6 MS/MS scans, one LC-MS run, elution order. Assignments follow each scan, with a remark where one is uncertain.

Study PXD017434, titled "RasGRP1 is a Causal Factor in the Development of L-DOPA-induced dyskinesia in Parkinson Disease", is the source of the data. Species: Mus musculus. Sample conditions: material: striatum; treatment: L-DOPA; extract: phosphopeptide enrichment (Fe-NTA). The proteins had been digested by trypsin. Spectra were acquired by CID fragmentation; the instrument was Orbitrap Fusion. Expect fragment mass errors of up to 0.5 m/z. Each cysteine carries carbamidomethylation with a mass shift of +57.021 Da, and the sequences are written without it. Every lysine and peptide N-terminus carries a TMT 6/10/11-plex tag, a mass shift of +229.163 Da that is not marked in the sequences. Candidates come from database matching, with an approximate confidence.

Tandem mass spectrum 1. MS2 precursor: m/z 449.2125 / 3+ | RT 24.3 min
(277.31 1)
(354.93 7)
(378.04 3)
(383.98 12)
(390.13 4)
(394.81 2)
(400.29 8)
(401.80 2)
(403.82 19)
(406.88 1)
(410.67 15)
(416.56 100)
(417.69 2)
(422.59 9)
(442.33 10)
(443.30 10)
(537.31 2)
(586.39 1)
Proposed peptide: S(ph)RPSS(ph)PAVR
ID confidence: toss-up
Not ruled out: SRPS(ph)S(ph)PAVR, long shot; S(ph)RPS(ph)SPAVR, long shot
The doubt is over which residue is modified.
Protein match: Zinc finger Ran-binding domain-containing protein 2 (Zranb2, Q9R020)
Location: 290-298
Taxon: Mus musculus
Matched peaks (top candidate): {"442.33": "y_4", "403.82": "b_5-H3PO4++", "416.56": "precursor-H3PO4+++", "443.30": "precursor-H2O+++"}

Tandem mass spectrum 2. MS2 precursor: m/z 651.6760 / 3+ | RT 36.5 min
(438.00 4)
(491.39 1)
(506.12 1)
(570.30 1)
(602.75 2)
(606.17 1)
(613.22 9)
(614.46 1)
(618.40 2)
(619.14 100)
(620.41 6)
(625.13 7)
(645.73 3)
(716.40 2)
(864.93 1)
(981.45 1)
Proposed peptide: KSMS(ph)HQAAIASQR
ID confidence: toss-up
Not ruled out: KS(ph)MSHQAAIASQR, toss-up
The doubt is over which residue is modified.
Protein match: Vacuolar protein sorting-associated protein 26B (Vps26b, Q8C0E2)
Location: 301-313
Taxon: Mus musculus
Matched peaks (top candidate): {"716.40": "y_7", "438.00": "b_4-H3PO4++", "619.14": "precursor-H3PO4+++"}

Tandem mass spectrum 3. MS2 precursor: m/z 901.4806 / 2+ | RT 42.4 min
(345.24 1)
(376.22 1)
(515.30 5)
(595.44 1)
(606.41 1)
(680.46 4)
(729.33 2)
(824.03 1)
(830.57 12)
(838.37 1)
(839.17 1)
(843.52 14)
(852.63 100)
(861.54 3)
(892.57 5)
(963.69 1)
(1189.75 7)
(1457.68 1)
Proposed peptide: DTS(ph)PEKTEK
ID confidence: very likely
Not ruled out: DT(ph)SPEKTEK, long shot
The doubt is over which residue is modified.
Protein match: Microtubule-associated protein 2 (Map2, P20357)
Location: 1011-1019
Taxon: Mus musculus
Matched peaks (top candidate): {"376.22": "y_1", "606.41": "y_3", "963.69": "y_4", "1189.75": "y_6", "729.33": "y_8++", "345.24": "b_1", "680.46": "y_8-H3PO4++", "515.30": "b_3-H3PO4", "852.63": "precursor-H3PO4++", "892.57": "precursor-H2O++"}

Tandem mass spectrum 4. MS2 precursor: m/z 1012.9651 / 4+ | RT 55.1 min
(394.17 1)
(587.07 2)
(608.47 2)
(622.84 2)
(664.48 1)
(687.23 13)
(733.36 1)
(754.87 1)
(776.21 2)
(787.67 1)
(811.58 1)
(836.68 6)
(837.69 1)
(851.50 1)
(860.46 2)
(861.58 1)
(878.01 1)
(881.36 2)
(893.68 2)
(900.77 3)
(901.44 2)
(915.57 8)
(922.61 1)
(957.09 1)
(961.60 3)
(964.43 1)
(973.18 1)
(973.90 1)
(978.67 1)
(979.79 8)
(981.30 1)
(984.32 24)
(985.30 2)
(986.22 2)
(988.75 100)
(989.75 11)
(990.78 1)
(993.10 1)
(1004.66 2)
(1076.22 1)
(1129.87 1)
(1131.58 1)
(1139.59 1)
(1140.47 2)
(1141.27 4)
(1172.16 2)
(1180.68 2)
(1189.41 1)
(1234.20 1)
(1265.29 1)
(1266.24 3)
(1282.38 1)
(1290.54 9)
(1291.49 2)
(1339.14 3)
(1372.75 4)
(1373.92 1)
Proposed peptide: KAESSPNAEPSDEGNSREHS(ph)AGSCTNFQCK
ID confidence: long shot
Not ruled out: KAESSPNAEPSDEGNSREHSAGS(ph)CTNFQCK, long shot; KAESSPNAEPSDEGNS(ph)REHSAGSCTNFQCK, long shot; KAESSPNAEPSDEGNSREHSAGSCT(ph)NFQCK, long shot
The doubt is over which residue is modified.
Protein match: SPARC-like protein 1 (Sparcl1, P70663)
Location: 396-425
Taxon: Mus musculus
Matched peaks (top candidate): {"1290.54": "y_20++", "1339.14": "y_21++", "961.60": "b_5", "1372.75": "b_9", "687.23": "b_9++", "836.68": "b_12++", "1140.47": "y_18-H3PO4++", "893.68": "b_22-H3PO4+++", "988.75": "precursor-H3PO4++++", "1373.92": "b_9 iso1"}

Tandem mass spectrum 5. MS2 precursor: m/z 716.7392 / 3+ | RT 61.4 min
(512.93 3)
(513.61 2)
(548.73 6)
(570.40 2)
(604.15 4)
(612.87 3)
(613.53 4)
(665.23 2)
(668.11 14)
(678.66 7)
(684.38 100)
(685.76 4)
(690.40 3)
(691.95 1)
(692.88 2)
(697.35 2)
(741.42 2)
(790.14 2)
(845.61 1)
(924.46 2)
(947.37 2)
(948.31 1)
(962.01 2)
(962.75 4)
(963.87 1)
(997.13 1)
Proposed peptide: ERT(ph)LDEAPKPPK
ID confidence: very likely
Protein match: Misshapen-like kinase 1 (Mink1, Q9JM52)
Location: 783-794
Taxon: Mus musculus
Matched peaks: {"570.40": "y_3", "612.87": "y_7++", "741.42": "b_9-H3PO4++", "668.11": "a_3", "684.38": "precursor-H3PO4+++"}

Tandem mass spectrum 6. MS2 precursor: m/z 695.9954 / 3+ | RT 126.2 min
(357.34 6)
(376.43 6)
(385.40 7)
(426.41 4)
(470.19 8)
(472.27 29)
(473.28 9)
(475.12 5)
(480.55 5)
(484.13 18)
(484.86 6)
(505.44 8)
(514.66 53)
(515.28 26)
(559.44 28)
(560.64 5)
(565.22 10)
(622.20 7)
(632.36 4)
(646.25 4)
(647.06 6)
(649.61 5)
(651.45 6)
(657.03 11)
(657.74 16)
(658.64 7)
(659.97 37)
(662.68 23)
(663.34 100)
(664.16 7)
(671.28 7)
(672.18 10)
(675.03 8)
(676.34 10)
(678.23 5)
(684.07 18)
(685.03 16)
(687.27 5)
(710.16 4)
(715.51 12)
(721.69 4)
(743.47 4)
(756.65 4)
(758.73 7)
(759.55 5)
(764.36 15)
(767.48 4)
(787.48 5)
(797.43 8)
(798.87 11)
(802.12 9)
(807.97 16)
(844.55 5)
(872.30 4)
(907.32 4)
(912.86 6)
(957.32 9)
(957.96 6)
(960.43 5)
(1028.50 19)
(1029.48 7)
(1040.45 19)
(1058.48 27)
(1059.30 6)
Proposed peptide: ALS(ph)TDCTPSGDLSPLSR
ID confidence: toss-up
Not ruled out: ALST(ph)DCTPSGDLSPLSR, long shot
The doubt is over which residue is modified.
Protein match: Arf-GAP with GTPase, ANK repeat and PH domain-containing protein 2 (Agap2, Q3UHD9)
Location: 800-816
Taxon: Mus musculus
Matched peaks (top candidate): {"472.27": "y_4", "559.44": "y_5", "672.18": "y_6", "787.48": "y_7", "1028.50": "y_10", "514.66": "y_10++", "565.22": "y_11++", "797.43": "b_5", "957.32": "b_6", "1058.48": "b_7", "764.36": "b_12++", "807.97": "b_13++", "960.43": "b_7-H3PO4", "1040.45": "b_7-H2O", "715.51": "b_12-H3PO4++", "798.87": "b_13-H2O++", "663.34": "precursor-H3PO4+++", "473.28": "y_4 iso1", "1029.48": "y_10 iso1", "1059.30": "b_7 iso1"}